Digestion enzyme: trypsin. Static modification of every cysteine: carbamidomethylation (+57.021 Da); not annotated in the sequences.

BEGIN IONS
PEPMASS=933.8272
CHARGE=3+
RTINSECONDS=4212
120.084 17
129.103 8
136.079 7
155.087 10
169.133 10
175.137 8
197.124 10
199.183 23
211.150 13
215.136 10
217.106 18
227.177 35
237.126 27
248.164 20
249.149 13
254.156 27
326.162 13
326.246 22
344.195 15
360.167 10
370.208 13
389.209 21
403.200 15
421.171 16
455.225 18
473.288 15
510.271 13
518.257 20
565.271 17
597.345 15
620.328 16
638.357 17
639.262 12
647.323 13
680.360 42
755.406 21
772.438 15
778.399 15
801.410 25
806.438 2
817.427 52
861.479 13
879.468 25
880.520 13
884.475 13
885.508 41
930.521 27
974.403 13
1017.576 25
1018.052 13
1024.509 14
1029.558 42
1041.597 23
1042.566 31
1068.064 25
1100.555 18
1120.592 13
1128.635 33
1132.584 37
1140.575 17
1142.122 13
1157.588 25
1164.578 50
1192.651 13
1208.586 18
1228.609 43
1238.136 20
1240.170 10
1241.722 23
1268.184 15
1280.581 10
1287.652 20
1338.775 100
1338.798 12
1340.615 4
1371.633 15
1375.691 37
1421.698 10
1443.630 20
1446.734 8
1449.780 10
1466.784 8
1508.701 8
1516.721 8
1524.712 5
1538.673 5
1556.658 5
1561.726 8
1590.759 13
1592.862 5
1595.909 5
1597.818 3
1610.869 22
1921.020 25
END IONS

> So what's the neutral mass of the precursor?
In daltons, 2798.460, from (m/z − 1.00728) × 3.

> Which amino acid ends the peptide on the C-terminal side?
K (lysine).

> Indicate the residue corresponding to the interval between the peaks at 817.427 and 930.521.
gap=113.094; residue=leucine or isoleucine (L/I); residue mass=113.084

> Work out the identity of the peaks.
680.360,y6
817.427,y7 +H
930.521,y8 +L
1029.558,y9 +V
1128.635,y10 +V
1241.722,y11 +I
1338.775,y12 +P
1610.869,y15 +GSQ
1921.020,y17 +YF
1017.576,y18^2 +L
1068.064,y19^2 +T
1268.184,y23^2
518.257,b5
879.468,b8 +FTL
129.103,y1-H2O
1592.862,y15-H2O
647.323,b6-H2O
1024.509,b9-H2O
1228.609,b11-H2O
237.126,a2
344.195,internal-PVF
421.171,internal-GYEA
120.084,immonium F

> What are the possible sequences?
TYGPVFTLYFGSQPIVVLHGYEAIK - very high